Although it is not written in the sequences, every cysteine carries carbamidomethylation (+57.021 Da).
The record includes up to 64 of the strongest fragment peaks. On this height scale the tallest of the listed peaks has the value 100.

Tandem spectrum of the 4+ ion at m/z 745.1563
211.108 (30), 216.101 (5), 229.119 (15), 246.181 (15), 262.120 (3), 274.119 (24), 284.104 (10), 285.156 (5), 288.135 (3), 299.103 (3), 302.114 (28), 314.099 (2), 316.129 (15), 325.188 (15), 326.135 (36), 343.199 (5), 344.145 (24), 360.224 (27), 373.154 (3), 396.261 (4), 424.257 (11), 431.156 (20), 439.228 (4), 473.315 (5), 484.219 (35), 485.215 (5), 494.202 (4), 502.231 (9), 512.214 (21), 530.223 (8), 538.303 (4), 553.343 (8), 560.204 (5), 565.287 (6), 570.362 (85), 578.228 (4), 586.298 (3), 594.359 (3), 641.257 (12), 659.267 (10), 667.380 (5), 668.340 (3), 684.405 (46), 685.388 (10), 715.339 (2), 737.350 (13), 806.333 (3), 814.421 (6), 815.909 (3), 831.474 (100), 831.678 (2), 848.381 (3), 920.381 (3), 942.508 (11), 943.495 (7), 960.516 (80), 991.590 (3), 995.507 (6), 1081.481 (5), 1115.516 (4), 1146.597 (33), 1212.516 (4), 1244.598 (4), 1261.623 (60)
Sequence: GNLIPKPASLVASVTYANSVSVLDDKYR - uncertain, 60%
Precursor neutral mass: 2976.596 Da
Peak annotations: b19++ = 942.508 | y8 = 995.507 | b3 = 285.156 | b10 = 991.590 | y14++ = 815.909
Apparently also in the isolation window: EVDWEFNPLNVK/2 at m/z 745.37, with b2 = 229.119 | y2 = 246.181 | b3 = 344.145 | y3 = 360.224 | b4 = 530.223 | y5 = 570.362 | b5 = 659.267 | y6 = 684.405 | b6 = 806.333 | y7 = 831.474 | b7 = 920.381 | y8 = 960.516 | y9 = 1146.597 | y10 = 1261.623

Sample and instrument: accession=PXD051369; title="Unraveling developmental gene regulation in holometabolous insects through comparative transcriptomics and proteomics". Species: Bombyx mori. Digestion enzyme: trypsin. For these measurements the instrument was Orbitrap Exploris 480 and fragmentation was done by HCD.